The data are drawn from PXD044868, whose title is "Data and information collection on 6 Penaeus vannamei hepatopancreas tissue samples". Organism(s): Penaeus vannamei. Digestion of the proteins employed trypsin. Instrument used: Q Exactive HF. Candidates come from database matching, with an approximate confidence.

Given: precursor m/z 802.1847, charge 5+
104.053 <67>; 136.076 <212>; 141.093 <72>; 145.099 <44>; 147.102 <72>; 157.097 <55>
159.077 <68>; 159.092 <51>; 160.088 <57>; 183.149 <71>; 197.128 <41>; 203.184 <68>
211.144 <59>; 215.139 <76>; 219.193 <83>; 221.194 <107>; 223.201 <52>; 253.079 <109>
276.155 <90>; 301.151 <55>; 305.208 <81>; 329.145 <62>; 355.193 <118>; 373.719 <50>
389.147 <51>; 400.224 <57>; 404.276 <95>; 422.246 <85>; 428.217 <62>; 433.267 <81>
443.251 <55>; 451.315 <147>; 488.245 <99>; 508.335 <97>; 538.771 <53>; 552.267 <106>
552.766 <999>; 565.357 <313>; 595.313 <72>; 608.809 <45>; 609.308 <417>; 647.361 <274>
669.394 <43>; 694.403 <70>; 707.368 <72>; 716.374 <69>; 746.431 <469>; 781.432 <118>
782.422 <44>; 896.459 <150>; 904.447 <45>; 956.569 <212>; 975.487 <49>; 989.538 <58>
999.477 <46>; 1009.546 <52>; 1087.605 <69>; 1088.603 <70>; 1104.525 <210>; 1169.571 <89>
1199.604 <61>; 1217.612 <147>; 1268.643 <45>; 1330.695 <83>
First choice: [iTRAQ8plex]-QVDVPIMTN[Deamidated]DDC[Carbamidomethyl]DAVYGIVGN[Deamidated]GVVC[Carbamidomethyl]IDSEGGK[iTRAQ8plex]
Match probability: 0.50
Other contenders: [iTRAQ8plex]-QVDVPIMTNDDC[Carbamidomethyl]DAVYGIVGN[Deamidated]GVVC[Carbamidomethyl]IDSEGGK[iTRAQ8plex] at M+1 [0.20]
Neutral mass: 4005.887 Da
Fragment assignments (best match): y1 (451.32) | y2 (508.34) | y3 (565.36) | y4 (694.40) | y5 (781.43) | y6 (896.46) | y7 (1009.55) | y8 (1169.57) | y9 (1268.64) | b1 (433.27) | b3 (647.36) | b4 (746.43) | b6 (956.57) | b7 (1087.61) | int(VGN[Deamidated]G) (329.15) | int(C[Carbamidomethyl]ID) (389.15) | Imm-M (104.05) | Imm-Y (136.08) | b7 isotope (1088.60)